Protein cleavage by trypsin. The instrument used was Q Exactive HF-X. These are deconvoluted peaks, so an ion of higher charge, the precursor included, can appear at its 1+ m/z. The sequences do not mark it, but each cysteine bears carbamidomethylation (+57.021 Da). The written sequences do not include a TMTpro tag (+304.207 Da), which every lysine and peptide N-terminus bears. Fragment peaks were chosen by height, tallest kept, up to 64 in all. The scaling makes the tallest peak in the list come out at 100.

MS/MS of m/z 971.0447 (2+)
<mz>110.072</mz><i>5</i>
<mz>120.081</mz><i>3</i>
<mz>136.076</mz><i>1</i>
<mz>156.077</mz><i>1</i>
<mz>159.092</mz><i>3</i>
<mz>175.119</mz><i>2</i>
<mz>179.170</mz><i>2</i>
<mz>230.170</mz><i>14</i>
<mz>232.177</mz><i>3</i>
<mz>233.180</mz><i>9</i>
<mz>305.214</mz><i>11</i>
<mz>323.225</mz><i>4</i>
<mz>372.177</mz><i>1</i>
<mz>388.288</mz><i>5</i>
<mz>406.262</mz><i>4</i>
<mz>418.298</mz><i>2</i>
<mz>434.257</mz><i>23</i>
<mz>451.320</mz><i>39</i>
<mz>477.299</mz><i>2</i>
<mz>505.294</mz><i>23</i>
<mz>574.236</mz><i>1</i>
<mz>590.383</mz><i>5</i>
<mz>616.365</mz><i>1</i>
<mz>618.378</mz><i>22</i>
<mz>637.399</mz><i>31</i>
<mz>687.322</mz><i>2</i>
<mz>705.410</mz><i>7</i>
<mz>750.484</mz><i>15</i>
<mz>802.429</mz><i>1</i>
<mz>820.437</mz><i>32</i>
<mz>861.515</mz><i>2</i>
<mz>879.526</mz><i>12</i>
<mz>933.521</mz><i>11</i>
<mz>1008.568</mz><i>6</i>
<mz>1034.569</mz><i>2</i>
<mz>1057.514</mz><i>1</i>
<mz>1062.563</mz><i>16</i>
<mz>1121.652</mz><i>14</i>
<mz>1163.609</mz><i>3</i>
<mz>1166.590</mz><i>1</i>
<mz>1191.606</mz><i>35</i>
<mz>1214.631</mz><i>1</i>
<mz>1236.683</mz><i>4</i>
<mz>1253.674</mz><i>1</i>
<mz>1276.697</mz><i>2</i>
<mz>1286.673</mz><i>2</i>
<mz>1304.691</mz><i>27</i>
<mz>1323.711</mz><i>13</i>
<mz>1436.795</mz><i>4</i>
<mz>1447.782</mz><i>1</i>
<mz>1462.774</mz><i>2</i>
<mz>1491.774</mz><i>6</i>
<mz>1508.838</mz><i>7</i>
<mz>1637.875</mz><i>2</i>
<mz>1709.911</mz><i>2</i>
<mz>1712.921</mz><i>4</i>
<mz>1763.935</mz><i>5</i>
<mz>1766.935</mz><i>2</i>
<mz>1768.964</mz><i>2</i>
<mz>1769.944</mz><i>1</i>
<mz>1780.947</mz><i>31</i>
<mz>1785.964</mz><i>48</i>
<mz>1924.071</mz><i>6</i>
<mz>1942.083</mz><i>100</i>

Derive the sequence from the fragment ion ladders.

The precursor ion (m/z 971.0447, charge 2+) has a neutral mass of 1940.075 Da.

Here is the y series, read from the C-terminus and starting from water plus a proton (19.018):
y1 451.320: +432.302 = K(+304.21)
y2 637.399: +186.079 = W
y3 750.484: +113.085 = L/I
y4 879.526: +129.042 = E
y5 1008.568: +129.042 = E
y6 1121.652: +113.084 = L/I
y7 1236.683: +115.031 = D
y8 1323.711: +87.028 = S
y9 1436.795: +113.084 = L/I
Last y ion to MH+: 504.29 = a mass that would fit A + E, after taking off the terminal +304.21

The b series is read from the N-terminus and starts from a proton (1.007):
b1 434.257: +433.250 = E with the terminal +304.21
b2 505.294: +71.037 = A
b3 618.378: +113.084 = L/I
b4 705.410: +87.032 = S
b5 820.437: +115.027 = D
b6 933.521: +113.084 = L/I
b7 1062.563: +129.042 = E
b8 1191.606: +129.043 = E
b9 1304.691: +113.085 = L/I
Delta (MH+ - H2O - last b): 618.38 = a mass that would fit K(+304.21) + W

So the match is EAISDLEELWK, and its mass works out to 1940.075 Da. The ladders do not distinguish L from I.

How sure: 99%
Matched peaks: 451.320 is y1; 637.399 is y2; 750.484 is y3; 879.526 is y4; 1008.568 is y5; 1121.652 is y6; 1236.683 is y7; 1323.711 is y8; 1436.795 is y9; 434.257 is b1; 505.294 is b2; 618.378 is b3; 705.410 is b4; 820.437 is b5; 933.521 is b6; 1062.563 is b7; 1191.606 is b8; 1304.691 is b9; 861.515 is y4-H2O; 802.429 is b5-H2O; 1286.673 is b9-H2O; 406.262 is a1; 477.299 is a2; 590.383 is a3; 1034.569 is a7; 1163.609 is a8; 1276.697 is a9; 372.177 is int LEE; 159.092 is immonium W; 305.214 is tag ion